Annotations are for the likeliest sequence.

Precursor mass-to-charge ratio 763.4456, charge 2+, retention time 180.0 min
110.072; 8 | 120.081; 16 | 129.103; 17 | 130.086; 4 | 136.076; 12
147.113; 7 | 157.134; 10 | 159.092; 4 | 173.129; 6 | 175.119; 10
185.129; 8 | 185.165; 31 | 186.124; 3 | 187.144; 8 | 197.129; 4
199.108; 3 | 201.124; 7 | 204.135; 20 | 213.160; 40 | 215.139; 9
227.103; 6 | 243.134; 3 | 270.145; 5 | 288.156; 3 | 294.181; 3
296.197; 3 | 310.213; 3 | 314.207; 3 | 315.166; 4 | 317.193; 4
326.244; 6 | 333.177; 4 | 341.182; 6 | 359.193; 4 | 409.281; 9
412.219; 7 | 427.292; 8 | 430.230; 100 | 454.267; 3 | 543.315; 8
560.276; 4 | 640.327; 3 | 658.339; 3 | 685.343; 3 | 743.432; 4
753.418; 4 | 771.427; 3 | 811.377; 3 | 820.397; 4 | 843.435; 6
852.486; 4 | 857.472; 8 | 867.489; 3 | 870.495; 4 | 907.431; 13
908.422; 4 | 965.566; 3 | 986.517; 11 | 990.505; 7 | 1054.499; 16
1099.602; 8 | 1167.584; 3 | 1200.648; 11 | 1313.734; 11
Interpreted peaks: 147.113: y1, 204.135: y2, 333.177: y3, 430.230: y4, 543.315: y5, 743.432: y7, 857.472: y8, 986.517: y9, 1099.602: y10, 1200.648: y11, 1313.734: y12, 213.160: b2, 326.244: b3, 427.292: b4, 870.495: b8, 129.103: y1-H2O, 130.086: y1-NH3, 186.124: y2-H2O, 315.166: y3-H2O, 412.219: y4-H2O, 409.281: b4-H2O, 852.486: b8-H2O, 965.566: b9-H2O, 185.165: a2, 173.129: internal-SL-CO, 187.144: internal-LT-CO, 197.129: internal-LT-H2O, 199.108: internal-PE-CO, 201.124: internal-SL, 215.139: internal-LT, 227.103: internal-PE, 243.134: internal-LE, 296.197: internal-VLT-H2O, 314.207: internal-VLT
Likeliest peptide: IVLTLENSLIPEGK
Confidence in the match: very high, 99%
Elemental formula: C69H120N16O22
Theoretical neutral mass: 1524.8763 Da
Backbone bonds with an ion: 12 of 13

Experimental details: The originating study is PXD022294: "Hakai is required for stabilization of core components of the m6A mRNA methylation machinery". Sample origin: Drosophila melanogaster. Recorded for this sample: strain: S2R+; material: cells; genotype: control knockdown (lacZ dsRNA). The protein sample was treated with trypsin for digestion. Setup: Q Exactive Plus, HCD.